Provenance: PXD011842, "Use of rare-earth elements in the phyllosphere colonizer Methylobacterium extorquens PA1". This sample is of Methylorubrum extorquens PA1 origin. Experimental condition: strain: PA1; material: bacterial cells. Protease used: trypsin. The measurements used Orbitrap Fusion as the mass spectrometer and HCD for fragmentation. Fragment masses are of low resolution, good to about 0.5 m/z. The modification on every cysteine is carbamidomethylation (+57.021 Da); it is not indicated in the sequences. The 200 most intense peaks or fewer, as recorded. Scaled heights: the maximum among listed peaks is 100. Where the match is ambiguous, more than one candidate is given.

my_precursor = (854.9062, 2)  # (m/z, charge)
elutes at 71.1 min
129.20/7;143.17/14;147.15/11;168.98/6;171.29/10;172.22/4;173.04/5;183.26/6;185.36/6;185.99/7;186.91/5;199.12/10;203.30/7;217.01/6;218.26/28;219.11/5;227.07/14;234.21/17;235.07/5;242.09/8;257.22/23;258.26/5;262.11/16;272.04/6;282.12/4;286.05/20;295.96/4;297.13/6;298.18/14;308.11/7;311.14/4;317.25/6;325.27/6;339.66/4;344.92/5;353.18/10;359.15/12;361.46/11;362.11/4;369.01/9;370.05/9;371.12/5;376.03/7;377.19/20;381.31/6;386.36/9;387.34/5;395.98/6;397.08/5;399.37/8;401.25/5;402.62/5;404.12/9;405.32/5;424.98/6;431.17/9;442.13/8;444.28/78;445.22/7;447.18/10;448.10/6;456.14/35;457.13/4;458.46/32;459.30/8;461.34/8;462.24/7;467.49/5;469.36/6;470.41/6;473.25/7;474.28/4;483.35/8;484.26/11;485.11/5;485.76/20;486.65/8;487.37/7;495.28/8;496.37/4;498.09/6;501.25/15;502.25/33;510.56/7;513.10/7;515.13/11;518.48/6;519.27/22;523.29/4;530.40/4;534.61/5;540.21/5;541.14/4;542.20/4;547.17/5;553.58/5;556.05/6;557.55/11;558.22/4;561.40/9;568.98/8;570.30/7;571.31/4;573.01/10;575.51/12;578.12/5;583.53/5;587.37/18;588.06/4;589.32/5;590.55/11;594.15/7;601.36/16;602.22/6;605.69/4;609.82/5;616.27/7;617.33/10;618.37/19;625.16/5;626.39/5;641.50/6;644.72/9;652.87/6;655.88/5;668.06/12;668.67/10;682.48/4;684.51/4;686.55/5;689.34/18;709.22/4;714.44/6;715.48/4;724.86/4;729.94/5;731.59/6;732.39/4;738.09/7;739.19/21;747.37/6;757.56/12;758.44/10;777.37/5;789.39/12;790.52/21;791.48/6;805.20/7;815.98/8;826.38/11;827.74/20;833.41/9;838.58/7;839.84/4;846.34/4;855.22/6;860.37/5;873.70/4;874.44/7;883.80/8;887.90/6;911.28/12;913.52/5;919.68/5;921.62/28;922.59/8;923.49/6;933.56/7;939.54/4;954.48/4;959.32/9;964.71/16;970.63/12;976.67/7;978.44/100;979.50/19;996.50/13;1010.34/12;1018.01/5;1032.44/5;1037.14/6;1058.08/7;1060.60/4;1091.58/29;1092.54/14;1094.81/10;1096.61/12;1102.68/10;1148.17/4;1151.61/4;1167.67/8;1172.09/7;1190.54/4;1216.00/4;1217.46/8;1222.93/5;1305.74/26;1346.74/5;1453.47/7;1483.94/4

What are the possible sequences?
1. AANFDVIGMTNMPEAK [confident, 99%]

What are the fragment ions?
mz,ion
129.20,y1-H2O+
143.17,b2+
147.15,y1+
218.26,y2+
257.22,b3+
444.28,y4+
445.22,y4+ isotope
461.34,y8++
501.25,b5-H2O+
502.25,b5-NH3+
519.27,b5+
575.51,y5+
601.36,b6-NH3+
602.22,b6-NH3+ isotope
618.37,b6+
689.34,y6+
714.44,b7-NH3+
790.52,y7+
791.48,y7+ isotope
921.62,y8+
922.59,y8+ isotope
978.44,y9+
979.50,y9+ isotope
1091.58,y10+
1092.54,y10+ isotope
1305.74,y12+

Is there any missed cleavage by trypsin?
None were missed.

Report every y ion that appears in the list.
y1, y2, y4, y5, y6, y7, y8, y9, y10 and y12.

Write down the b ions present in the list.
b2, b3, b5 and b6.